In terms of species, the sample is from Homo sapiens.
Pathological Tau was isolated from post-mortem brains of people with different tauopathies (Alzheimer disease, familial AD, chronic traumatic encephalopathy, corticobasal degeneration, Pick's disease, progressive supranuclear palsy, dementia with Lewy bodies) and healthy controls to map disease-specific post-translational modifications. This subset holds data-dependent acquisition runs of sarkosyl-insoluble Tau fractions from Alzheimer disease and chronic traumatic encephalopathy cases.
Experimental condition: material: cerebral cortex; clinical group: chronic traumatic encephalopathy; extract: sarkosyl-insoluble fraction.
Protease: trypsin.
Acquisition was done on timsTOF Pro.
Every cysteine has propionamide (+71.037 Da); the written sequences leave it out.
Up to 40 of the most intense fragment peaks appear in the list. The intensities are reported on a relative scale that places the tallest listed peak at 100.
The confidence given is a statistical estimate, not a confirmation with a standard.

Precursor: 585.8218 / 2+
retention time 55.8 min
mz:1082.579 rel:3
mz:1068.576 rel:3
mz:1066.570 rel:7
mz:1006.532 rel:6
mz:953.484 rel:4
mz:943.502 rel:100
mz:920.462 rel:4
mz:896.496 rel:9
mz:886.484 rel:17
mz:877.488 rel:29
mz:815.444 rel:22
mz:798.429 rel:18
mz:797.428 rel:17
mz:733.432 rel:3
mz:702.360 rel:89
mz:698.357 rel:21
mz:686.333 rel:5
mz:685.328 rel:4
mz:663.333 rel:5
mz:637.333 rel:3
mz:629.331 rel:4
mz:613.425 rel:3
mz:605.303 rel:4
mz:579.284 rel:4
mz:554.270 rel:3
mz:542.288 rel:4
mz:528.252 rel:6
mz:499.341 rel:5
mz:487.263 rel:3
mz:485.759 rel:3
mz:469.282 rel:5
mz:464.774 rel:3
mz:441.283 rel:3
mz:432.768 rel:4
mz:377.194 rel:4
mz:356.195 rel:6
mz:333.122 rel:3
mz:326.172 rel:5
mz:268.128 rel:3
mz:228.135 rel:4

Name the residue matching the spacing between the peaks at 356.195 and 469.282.
A difference of 113.087 is observed; it matches leucine or isoleucine (L/I), residue mass 113.084.

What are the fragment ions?
377.19 (y3 +MAR); 605.30 (y5 +VE); 702.36 (y6 +P); 815.44 (y7 +L); 886.48 (y8 +A); 943.50 (y9 +G); 228.14 (b2 +NI); 356.20 (b4 +GA); 469.28 (b5 +L); 685.33 (y6-NH3); 797.43 (y7-H2O); 798.43 (y7-NH3); 268.13 (b3-NH3); 441.28 (a5); 326.17 (int. PVE); 528.25 (int. PVEMA)

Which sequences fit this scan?
NIGALPVEMAR
ID confidence: 0.99

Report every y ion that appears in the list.
y3, y5, y6, y7, y8 and y9.

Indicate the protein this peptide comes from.
Microtubule-associated serine/threonine-protein kinase 1 (MAST1, Q9Y2H9), residues 465 to 475.

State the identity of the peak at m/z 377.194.
The ion observed at m/z 377.194 is y3. It represents the last 3 residues (MAR), charge 1+.

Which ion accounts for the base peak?
m/z 943.502 is labelled y9, which refers to the last 9 residues (GALPVEMAR), charge 1+.